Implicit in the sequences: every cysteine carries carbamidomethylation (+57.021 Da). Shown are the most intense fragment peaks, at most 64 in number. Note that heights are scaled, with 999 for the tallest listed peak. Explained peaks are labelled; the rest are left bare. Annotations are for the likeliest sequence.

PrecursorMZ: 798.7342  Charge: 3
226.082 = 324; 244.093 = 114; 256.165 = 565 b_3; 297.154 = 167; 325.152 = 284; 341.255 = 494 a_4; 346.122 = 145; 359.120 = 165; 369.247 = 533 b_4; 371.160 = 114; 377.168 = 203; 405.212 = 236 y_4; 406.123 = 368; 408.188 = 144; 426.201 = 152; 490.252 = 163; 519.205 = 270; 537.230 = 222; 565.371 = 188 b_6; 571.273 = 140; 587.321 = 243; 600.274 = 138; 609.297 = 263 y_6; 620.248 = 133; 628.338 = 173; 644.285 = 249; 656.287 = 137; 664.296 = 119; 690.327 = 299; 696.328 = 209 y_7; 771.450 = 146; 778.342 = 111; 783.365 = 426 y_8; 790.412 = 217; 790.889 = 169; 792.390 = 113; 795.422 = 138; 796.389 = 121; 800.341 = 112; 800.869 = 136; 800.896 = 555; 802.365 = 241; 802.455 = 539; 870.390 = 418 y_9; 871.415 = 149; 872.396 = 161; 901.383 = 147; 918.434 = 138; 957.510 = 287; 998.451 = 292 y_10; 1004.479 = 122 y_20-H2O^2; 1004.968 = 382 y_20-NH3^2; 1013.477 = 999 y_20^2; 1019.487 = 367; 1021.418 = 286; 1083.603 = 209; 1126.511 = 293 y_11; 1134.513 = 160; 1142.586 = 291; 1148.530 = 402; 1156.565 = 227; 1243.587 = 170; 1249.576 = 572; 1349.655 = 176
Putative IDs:
1) LAAIPVSSSVQTNQQSSSGFNSGK (probable)
Elemental formula: C100H164N30O38
Monoisotopic mass: 2393.1823 Da
Precursor error: -0.6 ppm
Bond coverage: 10 of 23
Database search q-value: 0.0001
Precursor neutral mass: 2393.181 Da
Residues the ladder does not order: L1-A3, P5-V6, S7-N13, G19-F20, N21-K24

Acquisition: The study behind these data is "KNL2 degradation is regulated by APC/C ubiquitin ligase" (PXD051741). The sample material stems from Arabidopsis thaliana. Sample conditions: extract: IgG bead affinity purification, in-gel tryptic digest. enzyme=trypsin. Instrument used: maXis.